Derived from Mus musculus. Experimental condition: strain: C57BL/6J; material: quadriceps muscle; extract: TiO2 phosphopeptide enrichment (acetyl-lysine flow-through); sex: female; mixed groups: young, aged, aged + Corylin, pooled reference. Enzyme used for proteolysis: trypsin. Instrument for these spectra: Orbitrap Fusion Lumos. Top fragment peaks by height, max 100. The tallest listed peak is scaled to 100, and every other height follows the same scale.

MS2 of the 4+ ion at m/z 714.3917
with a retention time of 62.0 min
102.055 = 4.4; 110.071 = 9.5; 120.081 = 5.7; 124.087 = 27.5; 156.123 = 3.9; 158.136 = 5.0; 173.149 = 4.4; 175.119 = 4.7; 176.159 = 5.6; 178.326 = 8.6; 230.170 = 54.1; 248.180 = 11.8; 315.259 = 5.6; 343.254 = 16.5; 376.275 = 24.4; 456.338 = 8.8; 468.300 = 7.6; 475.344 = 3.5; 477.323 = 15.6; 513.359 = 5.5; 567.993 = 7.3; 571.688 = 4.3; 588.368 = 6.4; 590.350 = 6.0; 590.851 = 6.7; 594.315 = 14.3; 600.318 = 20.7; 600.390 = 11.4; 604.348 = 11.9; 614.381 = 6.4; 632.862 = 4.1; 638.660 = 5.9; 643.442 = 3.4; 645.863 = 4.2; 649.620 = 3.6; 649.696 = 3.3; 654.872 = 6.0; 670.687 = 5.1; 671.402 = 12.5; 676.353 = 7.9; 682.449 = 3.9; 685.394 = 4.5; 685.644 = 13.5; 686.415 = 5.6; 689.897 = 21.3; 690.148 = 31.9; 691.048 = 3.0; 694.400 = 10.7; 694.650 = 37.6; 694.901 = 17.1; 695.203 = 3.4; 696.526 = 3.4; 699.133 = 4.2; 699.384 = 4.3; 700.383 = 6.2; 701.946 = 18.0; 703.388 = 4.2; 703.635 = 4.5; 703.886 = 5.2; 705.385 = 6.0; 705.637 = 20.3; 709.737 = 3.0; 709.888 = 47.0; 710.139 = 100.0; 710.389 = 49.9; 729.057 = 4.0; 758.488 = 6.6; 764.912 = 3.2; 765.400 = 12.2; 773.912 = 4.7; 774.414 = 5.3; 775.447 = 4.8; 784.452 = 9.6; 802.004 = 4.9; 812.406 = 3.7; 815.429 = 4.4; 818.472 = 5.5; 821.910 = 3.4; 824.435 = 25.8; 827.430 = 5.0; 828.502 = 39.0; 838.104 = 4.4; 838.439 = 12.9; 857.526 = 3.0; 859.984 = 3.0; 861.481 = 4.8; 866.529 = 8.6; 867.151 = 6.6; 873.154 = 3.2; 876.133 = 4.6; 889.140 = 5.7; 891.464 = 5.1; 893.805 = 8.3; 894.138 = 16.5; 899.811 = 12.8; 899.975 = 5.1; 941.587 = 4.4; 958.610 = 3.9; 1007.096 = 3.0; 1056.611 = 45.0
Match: [TMT6plex]-LLGSLDIDHNQY[Phospho]K[TMT6plex]FGHTK[TMT6plex] at M+1 (confidence 0.60); [TMT6plex]-LLASIDIDHTQY[Phospho]K[TMT6plex]FGHTK[TMT6plex] (confidence 0.30)
The fragments do not clearly separate these candidates.
Explained peaks under the best match:
| m/z | ion |
|---|---|
| 230.17 | intact tag |
| 710.39 | y7²⁺+i |
| 709.89 | y7²⁺ |
| 1056.61 | b8 |
| 828.50 | b6 |
| 376.28 | y1 |
| 343.25 | b1 |
| 477.32 | y2 |
| 671.40 | y4 |
| 765.40 | y8-NH3²⁺ |
| 600.39 | b4 |
| 110.07 | imm H |
| 456.34 | b2 |
| 614.38 | y3 |
| 588.37 | y6²⁺ |
| 120.08 | imm F |
| 315.26 | a1 |
| 818.47 | y5 |
| 513.36 | b3 |
| 774.41 | y8²⁺+i |
| 773.91 | y8²⁺ |
| 941.59 | b7 |
| 764.91 | y8-H2O²⁺ |